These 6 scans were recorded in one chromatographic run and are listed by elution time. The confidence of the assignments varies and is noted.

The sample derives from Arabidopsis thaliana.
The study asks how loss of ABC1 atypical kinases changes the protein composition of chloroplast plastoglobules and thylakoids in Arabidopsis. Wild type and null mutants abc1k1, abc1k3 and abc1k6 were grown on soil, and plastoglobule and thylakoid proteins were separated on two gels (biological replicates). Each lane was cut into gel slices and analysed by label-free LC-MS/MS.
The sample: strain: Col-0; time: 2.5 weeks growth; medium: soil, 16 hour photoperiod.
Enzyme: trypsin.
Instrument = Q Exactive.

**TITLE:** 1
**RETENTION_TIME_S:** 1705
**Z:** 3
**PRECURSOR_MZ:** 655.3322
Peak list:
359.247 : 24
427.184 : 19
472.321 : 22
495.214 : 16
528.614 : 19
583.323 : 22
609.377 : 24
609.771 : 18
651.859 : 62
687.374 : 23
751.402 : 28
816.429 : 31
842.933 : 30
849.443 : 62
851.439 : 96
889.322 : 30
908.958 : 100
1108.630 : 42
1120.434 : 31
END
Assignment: FDAEQAH(cam)GANSGIHIALR 70%
Peak assignments: 908.96 -> y17++, 851.44 -> y16++, 651.86 -> y12++, 1108.63 -> y11, 842.93 -> y16-NH3++, 751.40 -> y14++, 359.25 -> y3, 609.38 -> y5, 687.37 -> y13++, 472.32 -> y4

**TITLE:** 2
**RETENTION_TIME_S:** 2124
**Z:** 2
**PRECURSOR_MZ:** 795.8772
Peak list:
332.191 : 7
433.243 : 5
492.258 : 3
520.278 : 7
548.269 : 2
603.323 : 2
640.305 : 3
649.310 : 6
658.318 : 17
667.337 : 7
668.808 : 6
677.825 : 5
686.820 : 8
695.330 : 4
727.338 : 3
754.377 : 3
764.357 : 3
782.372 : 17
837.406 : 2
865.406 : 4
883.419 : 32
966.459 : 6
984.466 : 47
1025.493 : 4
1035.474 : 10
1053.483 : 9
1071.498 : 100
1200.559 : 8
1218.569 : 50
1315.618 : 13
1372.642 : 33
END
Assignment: FAGPFSTTSFS(fo)TNAK 60%; or FAGPFSTTS(fo)FSTNAK 25%
Localization is not certain.
Peak assignments, taking the likeliest candidate: 1071.50 -> y10, 1218.57 -> y11, 984.47 -> y9, 1372.64 -> y13, 883.42 -> y8, 782.37 -> y7, 658.32 -> y12++, 1315.62 -> y12, 1053.48 -> y10-H2O, 686.82 -> y13++, 1200.56 -> y11-H2O, 332.19 -> y3, 966.46 -> y9-H2O, 649.31 -> y12-H2O++, 677.83 -> y13-H2O++, 433.24 -> y4, 695.33 -> y6, 865.41 -> y8-H2O, 764.36 -> y7-H2O, 548.27 -> y5

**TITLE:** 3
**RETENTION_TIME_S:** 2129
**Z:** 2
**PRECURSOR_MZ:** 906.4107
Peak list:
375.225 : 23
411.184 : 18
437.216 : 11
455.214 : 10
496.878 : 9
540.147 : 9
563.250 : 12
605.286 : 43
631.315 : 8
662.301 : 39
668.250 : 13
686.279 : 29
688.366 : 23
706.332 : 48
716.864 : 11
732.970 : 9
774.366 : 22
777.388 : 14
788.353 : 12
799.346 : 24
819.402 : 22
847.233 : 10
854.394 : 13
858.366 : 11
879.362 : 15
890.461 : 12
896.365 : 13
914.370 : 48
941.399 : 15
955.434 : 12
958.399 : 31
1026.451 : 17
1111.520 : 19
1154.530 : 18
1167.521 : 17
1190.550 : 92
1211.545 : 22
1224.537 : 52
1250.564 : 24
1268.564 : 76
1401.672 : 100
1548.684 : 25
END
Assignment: ELETAGGPVDLTDDLDK plus an aluminium ion in place of three protons (+23.958 Da), site not determined 90%
Peak assignments: 1268.56 -> y12, 706.33 -> y6, 605.29 -> y5, 958.40 -> y8, 1250.56 -> y12-H2O, 375.23 -> y3, 1211.55 -> y11, 819.40 -> y7, 1154.53 -> y10, 455.21 -> b4-H2O

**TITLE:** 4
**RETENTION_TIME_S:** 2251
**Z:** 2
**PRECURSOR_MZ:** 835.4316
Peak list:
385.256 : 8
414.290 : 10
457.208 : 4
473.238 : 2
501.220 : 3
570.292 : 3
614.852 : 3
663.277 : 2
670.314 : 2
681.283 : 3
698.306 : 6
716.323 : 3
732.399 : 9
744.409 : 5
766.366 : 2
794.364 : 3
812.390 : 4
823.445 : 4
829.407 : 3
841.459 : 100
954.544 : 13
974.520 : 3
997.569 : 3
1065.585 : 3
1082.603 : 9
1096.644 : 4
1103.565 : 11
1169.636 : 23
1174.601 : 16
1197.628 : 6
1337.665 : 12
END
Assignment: TSGNLS(fo)QIPPFDIPR 30%
Peak assignments: 841.46 -> y7, 954.54 -> y8, 1082.60 -> y9, 385.26 -> y3, 698.31 -> b7-H2O, 1197.63 -> y10, 744.41 -> y6, 823.45 -> y7-H2O, 457.21 -> PPFD internal, 1065.59 -> y9-NH3, 716.32 -> b7, 570.29 -> PPFDI internal, 829.41 -> b8, 473.24 -> b5

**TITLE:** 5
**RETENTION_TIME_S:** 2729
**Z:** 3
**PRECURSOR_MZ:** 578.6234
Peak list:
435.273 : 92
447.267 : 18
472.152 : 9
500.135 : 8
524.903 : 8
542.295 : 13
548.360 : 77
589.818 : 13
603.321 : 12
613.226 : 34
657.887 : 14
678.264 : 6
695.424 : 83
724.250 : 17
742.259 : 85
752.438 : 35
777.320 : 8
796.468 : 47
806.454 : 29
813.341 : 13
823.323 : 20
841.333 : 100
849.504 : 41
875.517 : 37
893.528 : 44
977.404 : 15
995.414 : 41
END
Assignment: DM(ox)NVIEVPTFLFIR with an aluminium ion in place of three protons (+23.958 Da) (unlocalised) 90%
Peak assignments: 841.33 -> b7, 435.27 -> y3, 742.26 -> b6, 695.42 -> y5, 548.36 -> y4, 796.47 -> y6, 893.53 -> y7, 875.52 -> y7-H2O, 613.23 -> b5, 823.32 -> b7-H2O, 447.27 -> y7++, 724.25 -> b6-H2O, 813.34 -> a7, 500.14 -> b4, 678.26 -> b6-CH4SO

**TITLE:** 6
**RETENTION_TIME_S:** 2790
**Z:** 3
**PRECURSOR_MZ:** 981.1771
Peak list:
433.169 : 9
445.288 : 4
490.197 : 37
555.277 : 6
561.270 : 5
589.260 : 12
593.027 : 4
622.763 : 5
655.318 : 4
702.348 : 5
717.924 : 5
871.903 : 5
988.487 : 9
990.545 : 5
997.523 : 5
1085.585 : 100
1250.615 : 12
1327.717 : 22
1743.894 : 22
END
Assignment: (fo)-FEQGVIGTPQLTDSIEIPESVEVLGQK 40%
Peak assignments: 1085.59 -> y10, 490.20 -> b4, 1743.89 -> y16, 1327.72 -> y12, 589.26 -> b5, 433.17 -> b3, 555.28 -> PQLTD internal, 702.35 -> b6, 561.27 -> a5